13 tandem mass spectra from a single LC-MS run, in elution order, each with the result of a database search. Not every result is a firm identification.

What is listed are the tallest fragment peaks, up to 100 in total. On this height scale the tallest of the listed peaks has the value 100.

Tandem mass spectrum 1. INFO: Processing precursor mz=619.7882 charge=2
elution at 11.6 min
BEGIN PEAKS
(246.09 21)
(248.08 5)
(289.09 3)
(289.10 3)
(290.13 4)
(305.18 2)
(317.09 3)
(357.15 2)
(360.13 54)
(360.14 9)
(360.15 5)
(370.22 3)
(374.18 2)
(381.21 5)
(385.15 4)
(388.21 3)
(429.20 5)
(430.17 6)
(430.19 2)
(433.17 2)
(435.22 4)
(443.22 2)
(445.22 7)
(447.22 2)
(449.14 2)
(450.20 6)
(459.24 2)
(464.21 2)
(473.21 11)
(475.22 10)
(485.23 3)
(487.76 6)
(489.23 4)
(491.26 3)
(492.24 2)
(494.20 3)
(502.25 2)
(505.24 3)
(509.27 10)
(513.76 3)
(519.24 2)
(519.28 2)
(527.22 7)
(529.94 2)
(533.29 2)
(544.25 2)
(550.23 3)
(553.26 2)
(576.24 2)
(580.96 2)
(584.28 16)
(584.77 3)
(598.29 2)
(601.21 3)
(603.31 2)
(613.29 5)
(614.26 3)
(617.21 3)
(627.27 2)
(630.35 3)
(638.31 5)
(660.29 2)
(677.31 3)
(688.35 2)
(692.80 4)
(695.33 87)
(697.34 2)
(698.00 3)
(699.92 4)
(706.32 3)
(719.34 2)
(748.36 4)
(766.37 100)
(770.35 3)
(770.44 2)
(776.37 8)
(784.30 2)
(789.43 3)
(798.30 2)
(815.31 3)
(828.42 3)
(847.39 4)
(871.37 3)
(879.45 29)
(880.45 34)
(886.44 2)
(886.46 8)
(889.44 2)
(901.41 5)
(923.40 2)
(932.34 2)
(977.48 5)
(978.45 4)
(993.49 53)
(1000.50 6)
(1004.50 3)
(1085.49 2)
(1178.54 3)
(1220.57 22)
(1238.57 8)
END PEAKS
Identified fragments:
381.21 → y3 +YAK
509.27 → y4 +Q
638.31 → y5 +E
695.33 → y6 +G
766.37 → y7 +A
879.45 → y8 +I
993.49 → y9 +N
246.09 → b2 +[+43.0058]-AM
360.13 → b3 +N
473.21 → b4 +I
544.25 → b5 +A
492.24 → y4-NH3
748.36 → y7-H2O
527.22 → b5-NH3
445.22 → a4
1238.57 → parent
Likeliest peptide: [+43.0058]-AMNIAGEQYAK - 0.70

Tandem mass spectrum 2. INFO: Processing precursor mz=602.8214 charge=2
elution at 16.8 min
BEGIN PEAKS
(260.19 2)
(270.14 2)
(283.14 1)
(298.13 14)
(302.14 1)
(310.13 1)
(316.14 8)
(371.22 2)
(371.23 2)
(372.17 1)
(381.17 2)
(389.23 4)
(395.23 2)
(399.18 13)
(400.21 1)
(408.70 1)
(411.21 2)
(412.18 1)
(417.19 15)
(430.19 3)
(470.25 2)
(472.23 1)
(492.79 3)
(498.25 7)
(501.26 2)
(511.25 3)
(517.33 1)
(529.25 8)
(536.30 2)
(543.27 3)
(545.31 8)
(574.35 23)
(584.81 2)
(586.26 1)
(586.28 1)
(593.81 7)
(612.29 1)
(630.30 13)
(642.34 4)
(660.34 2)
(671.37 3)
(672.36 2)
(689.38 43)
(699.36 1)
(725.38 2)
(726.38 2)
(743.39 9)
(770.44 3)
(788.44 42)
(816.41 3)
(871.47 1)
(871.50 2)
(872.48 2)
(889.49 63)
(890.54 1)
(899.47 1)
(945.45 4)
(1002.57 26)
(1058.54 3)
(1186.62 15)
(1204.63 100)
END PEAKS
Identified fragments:
389.23 → y3 +EIK
517.33 → y4 +K
574.35 → y5 +G
689.38 → y6 +D
788.44 → y7 +V
889.49 → y8 +T
1002.57 → y9 +I
545.31 → y10(2+) +S
316.14 → b3 +DSI
417.19 → b4 +T
816.41 → b8
408.70 → b8(2+)
1058.54 → b10 +EI
371.22 → y3-H2O
671.37 → y6-H2O
672.36 → y6-NH3
770.44 → y7-H2O
871.47 → y8-H2O
492.79 → y9-H2O(2+)
536.30 → y10-H2O(2+)
298.13 → b3-H2O
399.18 → b4-H2O
498.25 → b5-H2O
593.81 → parent-H2O(2+)
1204.63 → parent
400.21 → int(VDGK)
430.19 → int(DGKE)
Likeliest peptide: DSITVDGKEIK - 0.99
Precursor mass error: -5.3 ppm; Cleavage: one end was not made by the enzyme; Order taken from the database: E9-I10

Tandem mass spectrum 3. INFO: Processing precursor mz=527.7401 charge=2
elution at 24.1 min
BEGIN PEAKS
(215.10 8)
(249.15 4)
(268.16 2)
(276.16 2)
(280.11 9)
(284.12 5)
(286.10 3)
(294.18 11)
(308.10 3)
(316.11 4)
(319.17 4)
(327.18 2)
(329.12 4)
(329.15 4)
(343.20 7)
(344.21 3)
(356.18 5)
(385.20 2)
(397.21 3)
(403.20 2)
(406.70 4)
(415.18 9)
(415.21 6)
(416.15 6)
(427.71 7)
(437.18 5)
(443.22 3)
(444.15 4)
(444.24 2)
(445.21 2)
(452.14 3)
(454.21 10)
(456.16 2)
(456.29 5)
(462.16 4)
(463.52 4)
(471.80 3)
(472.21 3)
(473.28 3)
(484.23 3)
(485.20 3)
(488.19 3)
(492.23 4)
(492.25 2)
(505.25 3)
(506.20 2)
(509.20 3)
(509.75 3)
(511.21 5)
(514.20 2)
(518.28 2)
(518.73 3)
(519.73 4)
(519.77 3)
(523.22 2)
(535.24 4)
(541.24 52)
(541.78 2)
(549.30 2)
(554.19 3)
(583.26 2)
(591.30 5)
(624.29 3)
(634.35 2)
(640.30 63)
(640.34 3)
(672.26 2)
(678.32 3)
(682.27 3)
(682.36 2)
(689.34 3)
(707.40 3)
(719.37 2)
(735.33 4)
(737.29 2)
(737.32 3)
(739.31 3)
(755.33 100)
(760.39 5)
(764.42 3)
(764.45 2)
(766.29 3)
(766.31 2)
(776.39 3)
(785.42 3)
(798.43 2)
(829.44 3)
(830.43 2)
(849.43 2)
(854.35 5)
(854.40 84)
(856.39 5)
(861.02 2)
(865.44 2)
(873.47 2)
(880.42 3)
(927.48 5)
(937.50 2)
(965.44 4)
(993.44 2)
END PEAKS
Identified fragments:
294.18 → y2 +FK
454.21 → y3 +C[+57.0215]
541.24 → y4 +S
640.30 → y5 +V
755.33 → y6 +D
854.40 → y7 +V
427.71 → y7(2+)
492.23 → y8(2+) +E
415.18 → b4
437.18 → y3-NH3
523.22 → y4-H2O
737.32 → y6-H2O
965.44 → y8-H2O
583.26 → b6-H2O
518.73 → parent-H2O(2+)
215.10 → int(VD)
280.11 → int(C[+57.0215]F-CO)
308.10 → int(C[+57.0215]F)
462.16 → int(DVSC[+57.0215])
Likeliest peptide: AEVDVSC[+57.0215]FK - 0.99
Precursor mass error: -13.7 ppm; Cleavage: one end was not made by the enzyme; Order taken from the database: F8-K9

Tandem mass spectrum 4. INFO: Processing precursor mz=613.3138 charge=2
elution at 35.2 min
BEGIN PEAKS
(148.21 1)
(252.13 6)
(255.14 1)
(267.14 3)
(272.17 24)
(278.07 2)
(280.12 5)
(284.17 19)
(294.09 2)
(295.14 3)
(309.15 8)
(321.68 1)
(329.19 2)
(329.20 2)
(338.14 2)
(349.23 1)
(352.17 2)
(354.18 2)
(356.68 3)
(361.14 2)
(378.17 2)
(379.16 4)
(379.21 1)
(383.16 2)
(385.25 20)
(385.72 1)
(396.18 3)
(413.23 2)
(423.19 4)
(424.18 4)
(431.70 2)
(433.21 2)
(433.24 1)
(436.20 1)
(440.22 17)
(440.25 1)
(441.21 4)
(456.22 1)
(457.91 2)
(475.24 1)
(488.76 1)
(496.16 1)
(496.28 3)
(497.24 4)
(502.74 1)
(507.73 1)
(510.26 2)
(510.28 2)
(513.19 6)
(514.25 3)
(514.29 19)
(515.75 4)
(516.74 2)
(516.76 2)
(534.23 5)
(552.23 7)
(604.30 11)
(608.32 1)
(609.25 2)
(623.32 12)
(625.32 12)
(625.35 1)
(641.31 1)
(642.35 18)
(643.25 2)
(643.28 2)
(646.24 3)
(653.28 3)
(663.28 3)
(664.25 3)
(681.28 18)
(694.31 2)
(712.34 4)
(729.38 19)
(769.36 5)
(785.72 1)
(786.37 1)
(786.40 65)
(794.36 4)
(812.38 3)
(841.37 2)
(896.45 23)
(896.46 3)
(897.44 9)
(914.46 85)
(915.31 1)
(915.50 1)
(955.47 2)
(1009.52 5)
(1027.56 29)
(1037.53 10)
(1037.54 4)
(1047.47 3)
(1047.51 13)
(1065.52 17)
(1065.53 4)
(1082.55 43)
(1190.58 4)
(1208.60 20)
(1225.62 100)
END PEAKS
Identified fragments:
272.17 → y2 +PR
385.25 → y3 +L
514.29 → y4 +E
642.35 → y5 +Q
321.68 → y5(2+)
456.22 → b4
712.34 → b6 +QQ
841.37 → b7 +E
255.14 → y2-NH3
496.28 → y4-H2O
625.32 → y5-NH3
694.31 → b6-H2O
604.30 → parent-H2O(2+)
Likeliest peptide: RDPSQQELPR - 0.30

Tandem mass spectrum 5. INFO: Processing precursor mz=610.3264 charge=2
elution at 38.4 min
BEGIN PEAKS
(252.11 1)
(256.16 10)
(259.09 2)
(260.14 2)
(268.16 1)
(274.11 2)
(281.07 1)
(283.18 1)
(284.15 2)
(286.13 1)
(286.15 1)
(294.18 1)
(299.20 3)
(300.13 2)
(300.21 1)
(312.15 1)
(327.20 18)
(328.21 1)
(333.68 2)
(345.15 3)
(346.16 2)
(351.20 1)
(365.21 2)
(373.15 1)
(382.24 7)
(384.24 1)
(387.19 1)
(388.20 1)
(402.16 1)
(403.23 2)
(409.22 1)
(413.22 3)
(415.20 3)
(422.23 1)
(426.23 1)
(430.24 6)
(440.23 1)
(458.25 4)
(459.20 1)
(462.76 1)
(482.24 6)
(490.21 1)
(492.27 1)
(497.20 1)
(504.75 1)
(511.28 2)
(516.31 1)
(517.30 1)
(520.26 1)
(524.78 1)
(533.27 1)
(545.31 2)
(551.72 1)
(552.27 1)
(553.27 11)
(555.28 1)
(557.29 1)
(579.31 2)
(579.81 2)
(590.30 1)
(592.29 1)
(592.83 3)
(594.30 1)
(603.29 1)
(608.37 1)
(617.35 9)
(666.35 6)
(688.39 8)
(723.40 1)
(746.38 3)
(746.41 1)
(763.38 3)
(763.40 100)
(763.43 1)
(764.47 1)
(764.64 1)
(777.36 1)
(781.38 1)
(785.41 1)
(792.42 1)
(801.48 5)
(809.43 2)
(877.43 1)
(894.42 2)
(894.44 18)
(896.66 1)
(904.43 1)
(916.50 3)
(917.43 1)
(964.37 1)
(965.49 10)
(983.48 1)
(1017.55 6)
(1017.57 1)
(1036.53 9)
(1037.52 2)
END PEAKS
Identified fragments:
403.23 → y3 +VER
516.31 → y4 +I
617.35 → y5 +T
688.39 → y6 +A
801.48 → y7 +L
1017.55 → y9 +TD
603.29 → b6
916.50 → b9 +TIV
286.15 → y2-H2O
286.13 → b3-H2O
Likeliest peptide: TTTDLATIVER - 0.90
Precursor mass error: -6.0 ppm; Cleavage: one end was not made by the enzyme; Order taken from the database: T3-D4, E10-R11

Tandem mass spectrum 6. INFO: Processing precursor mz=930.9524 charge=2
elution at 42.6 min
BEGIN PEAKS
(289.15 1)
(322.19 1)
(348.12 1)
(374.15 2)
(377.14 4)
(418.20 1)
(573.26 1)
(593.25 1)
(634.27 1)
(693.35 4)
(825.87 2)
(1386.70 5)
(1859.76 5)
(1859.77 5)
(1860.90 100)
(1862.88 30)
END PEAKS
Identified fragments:
418.20 → y3 +ENR
634.27 → y5 +TD
693.35 → y12(2+)
377.14 → b3 +DFN
573.26 → b5 +VP
Likeliest peptide: DFNVPLQDGKITDENR - 0.90
Precursor mass error: -6.0 ppm; Cleavage: one end was not made by the enzyme; Order taken from the database: D1-N3, L6-I11, T12-D13, E14-R16

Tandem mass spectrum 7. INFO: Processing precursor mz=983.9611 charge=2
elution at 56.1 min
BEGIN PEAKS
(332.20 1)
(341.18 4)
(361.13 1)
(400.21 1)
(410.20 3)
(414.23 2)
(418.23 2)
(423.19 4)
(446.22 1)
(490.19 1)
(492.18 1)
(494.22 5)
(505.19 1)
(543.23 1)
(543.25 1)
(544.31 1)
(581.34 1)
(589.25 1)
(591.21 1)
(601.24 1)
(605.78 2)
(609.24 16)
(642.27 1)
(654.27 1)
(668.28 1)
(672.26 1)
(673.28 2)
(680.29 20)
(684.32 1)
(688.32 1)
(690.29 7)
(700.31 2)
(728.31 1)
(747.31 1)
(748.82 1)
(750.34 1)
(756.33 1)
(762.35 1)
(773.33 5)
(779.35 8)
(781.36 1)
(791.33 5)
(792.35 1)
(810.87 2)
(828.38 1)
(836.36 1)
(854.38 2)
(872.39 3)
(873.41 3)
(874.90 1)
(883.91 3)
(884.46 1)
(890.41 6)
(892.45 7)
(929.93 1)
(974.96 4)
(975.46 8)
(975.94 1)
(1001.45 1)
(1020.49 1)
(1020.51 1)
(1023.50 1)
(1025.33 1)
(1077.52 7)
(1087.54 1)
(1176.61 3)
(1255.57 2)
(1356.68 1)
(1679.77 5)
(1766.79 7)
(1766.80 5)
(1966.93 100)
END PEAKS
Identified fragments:
423.19 → y3 +M[+15.9949]EK
494.22 → y4 +A
609.24 → y5 +D
680.29 → y6 +A
779.35 → y7 +V
892.45 → y8 +L
1020.51 → y9 +Q
1077.52 → y10 +G
1176.61 → y11 +V
1679.77 → y16
1766.80 → y17 +S
883.91 → y17(2+)
446.22 → b5
690.29 → b7 +DE
791.33 → b8 +T
890.41 → b9 +V
874.90 → y17-H2O(2+)
341.18 → b4-H2O
543.23 → b6-H2O
773.33 → b8-H2O
872.39 → b9-H2O
418.23 → a5
974.96 → parent-H2O(2+)
975.46 → parent-NH3(2+)
1966.93 → parent
361.13 → int(SASD)
Likeliest peptide: SISASDETVGQLVADAM[+15.9949]EK - 0.99
Precursor mass error: -6.3 ppm; Cleavage: one end was not made by the enzyme; Order taken from the database: S1-I2, A4-S5, D6-E7, M17-K19

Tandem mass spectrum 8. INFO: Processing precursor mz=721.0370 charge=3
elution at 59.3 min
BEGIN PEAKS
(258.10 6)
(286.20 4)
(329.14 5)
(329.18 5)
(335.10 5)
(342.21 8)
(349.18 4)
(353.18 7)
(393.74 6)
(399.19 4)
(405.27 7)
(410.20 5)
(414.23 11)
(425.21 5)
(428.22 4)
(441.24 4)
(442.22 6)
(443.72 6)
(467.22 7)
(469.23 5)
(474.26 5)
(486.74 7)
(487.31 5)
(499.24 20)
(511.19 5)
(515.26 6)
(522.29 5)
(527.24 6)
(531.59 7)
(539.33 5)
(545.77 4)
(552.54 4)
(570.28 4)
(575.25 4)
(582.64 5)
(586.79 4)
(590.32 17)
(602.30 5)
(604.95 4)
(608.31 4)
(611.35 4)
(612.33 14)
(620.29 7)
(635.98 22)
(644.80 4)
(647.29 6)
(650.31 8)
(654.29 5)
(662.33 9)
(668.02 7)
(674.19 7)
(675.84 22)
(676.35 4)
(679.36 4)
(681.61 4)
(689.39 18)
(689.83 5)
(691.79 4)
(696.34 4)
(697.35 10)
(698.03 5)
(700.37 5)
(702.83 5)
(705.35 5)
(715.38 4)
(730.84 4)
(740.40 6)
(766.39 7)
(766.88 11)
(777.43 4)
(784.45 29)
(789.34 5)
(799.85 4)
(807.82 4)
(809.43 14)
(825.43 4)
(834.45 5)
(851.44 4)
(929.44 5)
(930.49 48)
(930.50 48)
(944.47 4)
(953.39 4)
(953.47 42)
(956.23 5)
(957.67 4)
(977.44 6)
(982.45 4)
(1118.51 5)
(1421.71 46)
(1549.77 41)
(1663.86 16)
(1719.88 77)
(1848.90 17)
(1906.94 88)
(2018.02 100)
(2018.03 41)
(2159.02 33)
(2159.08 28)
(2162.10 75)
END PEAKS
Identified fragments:
590.32 → y5
689.39 → y6 +V
930.50 → y9 +PGS
522.29 → y10(2+) +I
602.30 → y11(2+) +C[+57.0215]
675.84 → y12(2+) +F
1421.71 → y13 +A
1549.77 → y14 +Q
1719.88 → y16 +GL
1848.90 → y17 +E
953.47 → y18(2+) +G
635.98 → y18(3+)
697.35 → y20(3+) +AI
442.22 → b5
499.24 → b6 +G
612.33 → b7 +L
740.40 → b8 +Q
1118.51 → b11 +AFC[+57.0215]
702.83 → y13-NH3(2+)
766.39 → y14-H2O(2+)
766.88 → y14-NH3(2+)
851.44 → y16-H2O(2+)
944.47 → y18-H2O(2+)
527.24 → int(PGSVAD)
Likeliest peptide: AAIGEGLQAFC[+57.0215]IPGSVADTRK - 0.99
Precursor mass error: -4.9 ppm; Cleavage: one end was not made by the enzyme; Order taken from the database: A2-I3, P13-S15, A17-K21

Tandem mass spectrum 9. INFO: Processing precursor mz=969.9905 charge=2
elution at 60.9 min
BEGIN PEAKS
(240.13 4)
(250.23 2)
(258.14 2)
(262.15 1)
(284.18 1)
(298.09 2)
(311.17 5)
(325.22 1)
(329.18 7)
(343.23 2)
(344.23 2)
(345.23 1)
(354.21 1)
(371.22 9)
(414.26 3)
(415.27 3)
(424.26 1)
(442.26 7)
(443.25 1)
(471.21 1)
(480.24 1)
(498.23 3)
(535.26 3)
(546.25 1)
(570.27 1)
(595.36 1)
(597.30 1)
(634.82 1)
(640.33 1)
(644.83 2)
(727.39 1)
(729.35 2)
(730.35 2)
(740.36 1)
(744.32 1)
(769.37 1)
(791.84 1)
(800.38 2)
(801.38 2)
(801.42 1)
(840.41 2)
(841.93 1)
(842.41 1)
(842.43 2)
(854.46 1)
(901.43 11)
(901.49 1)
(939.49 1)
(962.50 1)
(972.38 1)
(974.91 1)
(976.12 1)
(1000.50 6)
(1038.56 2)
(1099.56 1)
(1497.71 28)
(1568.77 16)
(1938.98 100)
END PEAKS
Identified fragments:
262.15 → y2 +SR
535.26 → y4 +C[+57.0215]I
729.35 → y6 +GH
800.38 → y7 +A
901.43 → y8 +T
1000.50 → y9 +V
1099.56 → y10 +V
1497.71 → y13 +PDW
1568.77 → y14 +A
258.14 → b3 +GSL
371.22 → b4 +I
442.26 → b5 +A
840.41 → b8 +PDW
939.49 → b9 +V
1038.56 → b10 +V
634.82 → y11-NH3(2+)
740.36 → y13-H2O(2+)
240.13 → b3-H2O
424.26 → b5-H2O
1938.98 → parent
498.23 → int(PDWV)
597.30 → int(PDWVV)
Likeliest peptide: GSLIAPDWVVTAGHC[+57.0215]ISR - 0.99
Precursor mass error: -6.0 ppm; Protein: Chymotrypsin-like elastase family member 3A (CELA3A, P09093); Cleavage: one end was not made by the enzyme; Order taken from the database: G1-L3, P6-W8, G13-H14, C15-I16, S17-R18

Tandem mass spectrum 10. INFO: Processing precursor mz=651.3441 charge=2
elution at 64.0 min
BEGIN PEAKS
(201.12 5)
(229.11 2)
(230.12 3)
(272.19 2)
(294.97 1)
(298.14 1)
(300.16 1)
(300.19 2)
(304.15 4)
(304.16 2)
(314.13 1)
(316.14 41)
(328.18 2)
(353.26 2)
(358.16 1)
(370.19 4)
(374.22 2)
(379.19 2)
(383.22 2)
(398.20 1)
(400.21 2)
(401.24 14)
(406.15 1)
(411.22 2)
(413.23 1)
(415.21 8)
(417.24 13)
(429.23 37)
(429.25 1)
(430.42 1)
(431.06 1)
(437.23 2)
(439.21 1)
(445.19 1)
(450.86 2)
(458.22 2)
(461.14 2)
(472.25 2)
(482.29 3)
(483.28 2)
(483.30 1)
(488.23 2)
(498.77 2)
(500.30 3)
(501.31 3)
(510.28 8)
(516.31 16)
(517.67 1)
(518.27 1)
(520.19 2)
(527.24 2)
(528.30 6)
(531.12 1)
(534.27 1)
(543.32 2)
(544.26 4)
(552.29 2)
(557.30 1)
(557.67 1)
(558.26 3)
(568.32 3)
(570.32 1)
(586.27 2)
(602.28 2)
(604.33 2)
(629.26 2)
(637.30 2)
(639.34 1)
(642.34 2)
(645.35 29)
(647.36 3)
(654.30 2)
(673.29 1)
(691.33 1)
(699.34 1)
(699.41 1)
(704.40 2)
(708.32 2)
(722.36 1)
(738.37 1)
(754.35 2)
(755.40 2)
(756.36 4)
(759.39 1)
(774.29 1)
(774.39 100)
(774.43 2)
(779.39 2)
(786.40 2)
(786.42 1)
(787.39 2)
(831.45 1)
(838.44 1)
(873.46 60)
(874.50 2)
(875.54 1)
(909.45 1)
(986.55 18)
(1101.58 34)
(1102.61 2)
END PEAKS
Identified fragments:
304.16 → y2 +ER
417.24 → y3 +I
516.31 → y4 +V
645.35 → y5 +E
774.39 → y6 +E
873.46 → y7 +V
437.23 → y7(2+)
986.55 → y8 +L
1101.58 → y9 +D
316.14 → b3 +SID
429.23 → b4 +L
528.30 → b5 +V
786.40 → b7 +EE
400.21 → y3-NH3
379.19 → y6-NH3(2+)
298.14 → b3-H2O
411.22 → b4-H2O
510.28 → b5-H2O
401.24 → a4
500.30 → a5
642.34 → parent-H2O(2+)
328.18 → int(DLV)
Likeliest peptide: SIDLVEEVIER - 0.99
Precursor mass error: -10.6 ppm; Cleavage: one end was not made by the enzyme; Order taken from the database: S1-I2, E10-R11

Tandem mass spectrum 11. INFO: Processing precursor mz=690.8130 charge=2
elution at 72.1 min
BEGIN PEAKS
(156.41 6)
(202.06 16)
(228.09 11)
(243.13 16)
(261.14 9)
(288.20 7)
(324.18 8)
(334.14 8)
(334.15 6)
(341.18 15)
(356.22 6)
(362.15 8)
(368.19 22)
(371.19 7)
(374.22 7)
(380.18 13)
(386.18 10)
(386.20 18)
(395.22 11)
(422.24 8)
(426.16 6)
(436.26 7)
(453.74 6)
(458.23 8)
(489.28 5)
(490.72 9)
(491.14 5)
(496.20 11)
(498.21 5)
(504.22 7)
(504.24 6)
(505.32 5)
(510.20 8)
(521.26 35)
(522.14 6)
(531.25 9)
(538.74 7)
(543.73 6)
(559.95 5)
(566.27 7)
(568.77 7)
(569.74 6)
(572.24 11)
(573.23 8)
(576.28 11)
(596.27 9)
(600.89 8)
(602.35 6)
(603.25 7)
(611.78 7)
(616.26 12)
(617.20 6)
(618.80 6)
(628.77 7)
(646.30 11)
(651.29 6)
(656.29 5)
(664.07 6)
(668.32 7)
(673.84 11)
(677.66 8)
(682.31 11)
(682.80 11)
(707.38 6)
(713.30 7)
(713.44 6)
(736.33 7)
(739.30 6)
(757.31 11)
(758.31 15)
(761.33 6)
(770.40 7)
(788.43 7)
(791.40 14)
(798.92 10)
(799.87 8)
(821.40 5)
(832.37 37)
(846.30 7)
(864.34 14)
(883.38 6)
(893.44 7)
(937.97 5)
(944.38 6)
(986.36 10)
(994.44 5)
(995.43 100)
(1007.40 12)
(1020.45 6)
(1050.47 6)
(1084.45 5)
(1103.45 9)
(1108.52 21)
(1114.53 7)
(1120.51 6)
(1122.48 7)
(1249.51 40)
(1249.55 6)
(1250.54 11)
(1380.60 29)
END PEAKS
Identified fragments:
261.14 → y2 +EI
761.33 → y6
832.37 → y7 +A
995.43 → y8 +Y
1108.52 → y9 +L
386.20 → b4
757.31 → b7 +YAD[+21.9819]
1007.40 → b9 +SY
1249.55 → b11 +LE
243.13 → y2-H2O
356.22 → y3-H2O
368.19 → b4-H2O
531.25 → b5-H2O
739.30 → b7-H2O
1103.45 → b10-NH3
682.31 → parent-NH3(2+)
Likeliest peptide: GNTLYADSYLEI plus a sodium ion in place of a proton (+21.982 Da), site not determined - 0.90

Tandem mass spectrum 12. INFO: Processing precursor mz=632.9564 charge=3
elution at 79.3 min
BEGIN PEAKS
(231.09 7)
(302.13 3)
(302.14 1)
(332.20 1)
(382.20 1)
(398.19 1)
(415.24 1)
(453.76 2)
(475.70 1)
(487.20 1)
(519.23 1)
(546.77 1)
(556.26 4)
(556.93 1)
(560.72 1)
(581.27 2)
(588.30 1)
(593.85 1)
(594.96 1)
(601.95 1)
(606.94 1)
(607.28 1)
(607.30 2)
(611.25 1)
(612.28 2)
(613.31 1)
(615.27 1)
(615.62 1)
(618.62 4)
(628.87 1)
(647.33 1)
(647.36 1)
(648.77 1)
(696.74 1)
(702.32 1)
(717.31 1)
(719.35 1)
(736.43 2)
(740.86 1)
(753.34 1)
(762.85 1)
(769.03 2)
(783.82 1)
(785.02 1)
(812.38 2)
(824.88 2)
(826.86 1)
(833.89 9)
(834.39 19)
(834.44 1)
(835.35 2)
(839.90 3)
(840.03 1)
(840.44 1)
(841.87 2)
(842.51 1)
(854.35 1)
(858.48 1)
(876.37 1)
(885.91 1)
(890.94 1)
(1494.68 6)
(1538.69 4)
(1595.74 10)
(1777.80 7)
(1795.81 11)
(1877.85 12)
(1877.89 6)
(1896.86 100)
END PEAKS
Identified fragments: nothing assigned
Likeliest peptide: no peptide assigned

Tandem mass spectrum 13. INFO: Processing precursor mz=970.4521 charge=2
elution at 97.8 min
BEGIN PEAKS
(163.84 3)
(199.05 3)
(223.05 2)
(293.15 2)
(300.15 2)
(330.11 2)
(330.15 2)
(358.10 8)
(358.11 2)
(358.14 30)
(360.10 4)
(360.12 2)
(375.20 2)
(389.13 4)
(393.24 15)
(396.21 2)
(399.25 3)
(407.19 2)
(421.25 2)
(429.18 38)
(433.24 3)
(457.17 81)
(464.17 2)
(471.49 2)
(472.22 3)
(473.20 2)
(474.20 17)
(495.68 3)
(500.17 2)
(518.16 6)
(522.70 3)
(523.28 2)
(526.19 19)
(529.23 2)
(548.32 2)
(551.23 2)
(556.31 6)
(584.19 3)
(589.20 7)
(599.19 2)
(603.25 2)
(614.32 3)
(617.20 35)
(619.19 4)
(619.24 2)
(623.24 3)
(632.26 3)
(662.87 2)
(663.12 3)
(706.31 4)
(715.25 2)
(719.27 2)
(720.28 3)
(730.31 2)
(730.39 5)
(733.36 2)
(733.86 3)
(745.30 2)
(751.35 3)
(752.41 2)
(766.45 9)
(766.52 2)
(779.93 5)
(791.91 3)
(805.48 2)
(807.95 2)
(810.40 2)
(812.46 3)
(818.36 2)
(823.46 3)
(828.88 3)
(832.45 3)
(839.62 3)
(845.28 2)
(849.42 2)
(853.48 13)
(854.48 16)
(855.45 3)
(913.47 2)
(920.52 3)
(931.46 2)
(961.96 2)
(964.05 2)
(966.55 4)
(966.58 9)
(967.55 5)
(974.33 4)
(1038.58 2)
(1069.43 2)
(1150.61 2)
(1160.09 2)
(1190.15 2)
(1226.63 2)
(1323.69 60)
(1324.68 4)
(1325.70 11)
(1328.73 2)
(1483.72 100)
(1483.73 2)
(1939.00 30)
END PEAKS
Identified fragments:
393.24 → y3 +FVK
556.31 → y4 +Y
766.45 → y6 +PL
853.48 → y7 +S
966.58 → y8 +L
1226.63 → y10 +ME
1323.69 → y11 +P
1483.73 → y12 +C[+57.0215]
791.91 → y13(2+) +V
849.42 → y14(2+) +D
358.10 → b3 +C[+39.9949]VD
457.17 → b4 +V
617.20 → b5 +C[+57.0215]
845.28 → b7 +PM
974.33 → b8 +E
733.36 → y12-H2O(2+)
733.86 → y12-NH3(2+)
599.19 → b5-H2O
1069.43 → b9-H2O
330.11 → a3
429.18 → a4
358.14 → int(PME)
389.13 → int(C[+57.0215]PM)
474.20 → int(VDVC[+57.0215])
Likeliest peptide: C[+39.9949]VDVC[+57.0215]PMELSPLYFVK - 0.70

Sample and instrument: The digesting enzyme was trypsin.